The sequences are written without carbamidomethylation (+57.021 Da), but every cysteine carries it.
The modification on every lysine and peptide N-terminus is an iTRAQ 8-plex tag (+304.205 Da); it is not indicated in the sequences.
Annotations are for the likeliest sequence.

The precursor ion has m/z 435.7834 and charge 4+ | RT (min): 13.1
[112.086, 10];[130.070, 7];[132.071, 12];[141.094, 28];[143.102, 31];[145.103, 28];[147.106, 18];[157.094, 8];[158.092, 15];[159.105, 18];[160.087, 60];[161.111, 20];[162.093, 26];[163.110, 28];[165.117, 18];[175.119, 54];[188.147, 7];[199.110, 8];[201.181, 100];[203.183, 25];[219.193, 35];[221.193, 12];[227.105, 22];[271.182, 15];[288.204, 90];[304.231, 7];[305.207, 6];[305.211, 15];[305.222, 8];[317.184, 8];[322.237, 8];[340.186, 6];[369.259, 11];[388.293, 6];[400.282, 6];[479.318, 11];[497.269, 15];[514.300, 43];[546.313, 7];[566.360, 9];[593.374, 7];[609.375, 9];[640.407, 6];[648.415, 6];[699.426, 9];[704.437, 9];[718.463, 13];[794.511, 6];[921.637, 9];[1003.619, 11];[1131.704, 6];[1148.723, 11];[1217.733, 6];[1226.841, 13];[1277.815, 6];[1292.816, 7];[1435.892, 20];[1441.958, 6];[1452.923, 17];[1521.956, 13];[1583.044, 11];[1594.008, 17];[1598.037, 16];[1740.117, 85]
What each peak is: y1 +R 175.12, y2 +L 288.20, y4 +PE 514.30, y6 +GK 1003.62, b1^2+ +K 369.26, b3 +GK 1226.84, b5 +PE 1452.92, y1-17 158.09, y4-17 497.27, b5-17 1435.89, b5-17^2+ 718.46, precursor 1740.12, internal PEL 340.19, immonium R-17 112.09, intact tag 305.21
Match: KGKPELR, 95%
Monoisotopic mass: 1739.1186 Da | Mass error: -8.1 ppm | Share of listed intensity explained: 35% | Backbone bonds with an ion: 4 of 6 | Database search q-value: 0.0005 | Residues the ladder does not order: G2-K3, P4-E5

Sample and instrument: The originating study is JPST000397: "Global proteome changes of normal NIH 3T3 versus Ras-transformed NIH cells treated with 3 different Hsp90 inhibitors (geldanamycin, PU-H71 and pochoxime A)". Material from Mus musculus was analysed. The digesting enzyme was trypsin. These spectra were measured on TripleTOF 5600.